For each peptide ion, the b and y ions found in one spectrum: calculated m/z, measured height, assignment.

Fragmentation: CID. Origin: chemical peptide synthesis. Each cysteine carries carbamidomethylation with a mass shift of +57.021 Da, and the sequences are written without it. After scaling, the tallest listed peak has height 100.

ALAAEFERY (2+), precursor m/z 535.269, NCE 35
> 182.081  18 "y1"
> 185.128  26 "b2"
> 256.166  28 "b3"
> 327.203  18 "b4"
> 338.182  19 "y2"
> 372.172  3 "y5 2+"
> 407.690  2 "y6 2+"
> 443.209  33 "y7 2+"
> 444.732  45 "b8 2+"
> 456.245  40 "b5"
> 467.225  26 "y3"
> 499.751  7 "y8 2+"
> 603.314  18 "b6"
> 614.293  80 "y4"
> 732.356  13 "b7"
> 743.336  64 "y5"
> 814.373  63 "y6"
> 885.410  100 "y7"
> 888.457  48 "b8"

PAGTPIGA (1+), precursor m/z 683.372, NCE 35
> 226.119  2 "b3"
> 260.160  3 "y3"
> 327.166  18 "b4"
> 357.213  100 "y4"
> 424.219  5 "b5"
> 458.261  5 "y5"
> 515.282  8 "y6"
> 537.303  34 "b6"
> 586.320  4 "y7"
> 594.325  5 "b7"

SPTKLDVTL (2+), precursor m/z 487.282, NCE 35
> 185.092  21 "b2"
> 233.150  62 "y2"
> 286.140  2 "b3"
> 332.218  5 "y3"
> 371.211  3 "b7 2+"
> 395.239  4 "y7 2+"
> 414.235  11 "b4"
> 421.735  73 "b8 2+"
> 443.766  37 "y8 2+"
> 447.245  5 "y4"
> 527.319  10 "b5"
> 560.329  6 "y5"
> 642.346  14 "b6"
> 688.424  9 "y6"
> 741.414  100 "b7"
> 789.472  28 "y7"
> 842.462  83 "b8"
> 886.524  2 "y8"

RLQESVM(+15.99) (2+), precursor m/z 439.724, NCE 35
> 166.053  43 "y1"
> 265.122  9 "y2"
> 270.192  2 "b2"
> 352.154  7 "y3"
> 398.251  11 "b3"
> 481.196  8 "y4"
> 527.294  9 "b4"
> 609.255  2 "y5"
> 614.326  9 "b5"
> 713.394  100 "b6"

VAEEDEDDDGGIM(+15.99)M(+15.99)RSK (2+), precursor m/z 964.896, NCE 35
> 390.246  2 "y3"
> 429.198  7 "b4"
> 456.225  1 "y8 2+"
> 513.739  1 "y9 2+"
> 537.281  6 "y4"
> 544.225  16 "b5"
> 571.252  2 "y10 2+"
> 628.766  3 "y11 2+"
> 673.268  8 "b6"
> 684.317  17 "y5"
> 693.287  18 "y12 2+"
> 750.801  6 "y13 2+"
> 788.294  26 "b7"
> 797.401  4 "y6"
> 815.322  21 "y14 2+"
> 848.327  24 "b15 2+"
> 854.422  8 "y7"
> 879.843  12 "y15 2+"
> 891.843  14 "b16 2+"
> 903.321  38 "b8"
> 911.444  100 "y8"
> 915.362  8 "y16 2+"
> 1018.348  70 "b9"
> 1026.471  47 "y9"
> 1075.370  3 "b10"
> 1132.391  5 "b11"
> 1141.498  35 "y10"
> 1245.475  9 "b12"
> 1256.525  11 "y11"
> 1385.567  16 "y12"
> 1392.511  2 "b13"
> 1500.594  4 "y13"
> 1695.647  2 "b15"
> 1782.679  1 "b16"

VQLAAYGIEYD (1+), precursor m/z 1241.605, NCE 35
> 483.293  2 "b5"
> 596.256  2 "y5"
> 646.356  17 "b6"
> 703.377  14 "b7"
> 759.320  29 "y6"
> 816.461  59 "b8"
> 830.357  17 "y7"
> 901.394  8 "y8"
> 945.504  76 "b9"
> 1014.478  11 "y9"
> 1108.567  100 "b10"
> 1142.536  2 "y10"

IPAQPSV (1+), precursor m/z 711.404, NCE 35
> 205.118  1 "y2"
> 211.144  2 "b2"
> 282.181  4 "b3"
> 302.171  22 "y3"
> 410.240  100 "b4"
> 430.230  5 "y4"
> 507.293  4 "b5"
> 594.325  10 "b6"
> 598.320  29 "y6"